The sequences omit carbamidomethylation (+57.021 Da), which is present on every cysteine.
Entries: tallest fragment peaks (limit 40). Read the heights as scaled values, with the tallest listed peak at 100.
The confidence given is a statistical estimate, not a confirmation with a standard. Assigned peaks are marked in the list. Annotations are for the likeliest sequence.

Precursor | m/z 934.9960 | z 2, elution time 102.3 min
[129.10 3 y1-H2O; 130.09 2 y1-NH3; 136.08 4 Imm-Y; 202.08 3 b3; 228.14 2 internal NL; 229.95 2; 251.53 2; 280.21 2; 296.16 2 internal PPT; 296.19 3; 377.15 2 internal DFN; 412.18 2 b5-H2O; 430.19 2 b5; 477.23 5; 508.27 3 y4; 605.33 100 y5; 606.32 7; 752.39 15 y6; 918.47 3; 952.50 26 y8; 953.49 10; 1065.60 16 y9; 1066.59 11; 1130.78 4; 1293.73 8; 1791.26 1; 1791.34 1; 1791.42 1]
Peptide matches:
#1 GGSLDFNLISLFPPTYK (90%)
Elemental formula: C89H133N19O25 | Calculated mass: 1867.9720 Da | Mass error: +2.9 ppm | Protein's organism: Sordaria macrospora | Measured neutral mass: 1867.977 Da | Stretches of unproven order: G1-S3, L4-D5, F6-L8, S10-L11, P14-K17

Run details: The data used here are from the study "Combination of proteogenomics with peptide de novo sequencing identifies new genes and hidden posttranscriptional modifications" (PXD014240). Sample origin: Sordaria macrospora. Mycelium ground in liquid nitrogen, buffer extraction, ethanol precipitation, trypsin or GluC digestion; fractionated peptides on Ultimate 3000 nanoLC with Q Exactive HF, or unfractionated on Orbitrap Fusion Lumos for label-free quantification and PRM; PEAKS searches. The sample: strain: R19027 (wild type); genotype: wild type; genome: PRJNA391581; material: mycelium; time: 7 days; medium: BMM liquid medium; method: trypsin digestion, pH 8. Protein digestion was performed with trypsin.